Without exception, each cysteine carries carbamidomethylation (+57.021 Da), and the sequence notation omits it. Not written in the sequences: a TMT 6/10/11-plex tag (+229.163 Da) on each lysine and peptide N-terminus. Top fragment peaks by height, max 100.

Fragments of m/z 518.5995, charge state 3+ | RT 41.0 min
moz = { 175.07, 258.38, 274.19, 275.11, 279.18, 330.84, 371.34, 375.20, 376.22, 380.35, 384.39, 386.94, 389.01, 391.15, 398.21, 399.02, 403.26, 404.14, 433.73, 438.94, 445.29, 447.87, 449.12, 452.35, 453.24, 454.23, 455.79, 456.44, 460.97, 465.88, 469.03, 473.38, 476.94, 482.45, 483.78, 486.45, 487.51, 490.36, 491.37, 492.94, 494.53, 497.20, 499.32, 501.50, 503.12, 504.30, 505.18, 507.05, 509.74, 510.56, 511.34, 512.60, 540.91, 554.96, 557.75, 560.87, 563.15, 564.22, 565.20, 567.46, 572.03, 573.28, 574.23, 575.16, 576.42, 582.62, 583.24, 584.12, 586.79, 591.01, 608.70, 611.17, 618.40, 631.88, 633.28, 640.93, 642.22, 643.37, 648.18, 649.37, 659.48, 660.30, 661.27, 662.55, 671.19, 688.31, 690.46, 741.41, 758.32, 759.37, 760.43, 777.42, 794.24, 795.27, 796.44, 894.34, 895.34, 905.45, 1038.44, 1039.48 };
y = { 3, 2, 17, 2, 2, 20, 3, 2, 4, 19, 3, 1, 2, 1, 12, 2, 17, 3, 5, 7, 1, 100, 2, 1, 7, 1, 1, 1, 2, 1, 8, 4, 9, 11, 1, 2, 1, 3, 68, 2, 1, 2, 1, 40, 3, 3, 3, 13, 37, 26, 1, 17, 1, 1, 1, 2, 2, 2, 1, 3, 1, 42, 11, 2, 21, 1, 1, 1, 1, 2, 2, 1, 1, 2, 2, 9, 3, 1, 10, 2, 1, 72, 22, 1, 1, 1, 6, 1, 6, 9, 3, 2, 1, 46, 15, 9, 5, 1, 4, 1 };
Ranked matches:
1) DMDGFVSGLEVR, probability 0.99
Modifications: only the fixed ones | Theoretical neutral mass: 1552.7758 Da | Error: +0.5 ppm | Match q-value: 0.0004
Fragment annotation: y1 at 175.07; y2 at 274.19; y6²⁺ at 330.84; y7²⁺ at 380.35; b5²⁺ at 398.21; y3 at 403.26; y3 M+1 at 404.14; b6²⁺ at 447.87; y9²⁺ or b7-H2O²⁺ at 482.45; b7²⁺ at 491.37; precursor-H2O³⁺ at 512.60; y5 at 573.28; y5 M+1 at 574.23; b9²⁺ at 576.42; b10-H2O²⁺ at 631.88; b10²⁺ at 640.93; b4 at 648.18; b4 M+1 at 649.37; y6 at 660.30; y6 M+1 at 661.27; b11²⁺ at 690.46; y7 at 759.37; y7 M+1 at 760.43; b5 at 795.27; b5 M+1 at 796.44; b6 at 894.34; b6 M+1 at 895.34; b8 at 1038.44; b8 M+1 at 1039.48

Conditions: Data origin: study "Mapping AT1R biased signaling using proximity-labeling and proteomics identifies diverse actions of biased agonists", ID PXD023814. The sample material stems from Homo sapiens. Conditions of this sample: material: cells (streptavidin-enriched proximity-labeled proteins); genotype: doxycycline-inducible AT1R-APEX overexpression; extract: biotin-streptavidin enrichment; method: TMT multiplexed labeling, Orbitrap. Proteins were subjected to digestion with trypsin. Fragmentation: CID. Expect fragment mass errors of up to 0.5 m/z.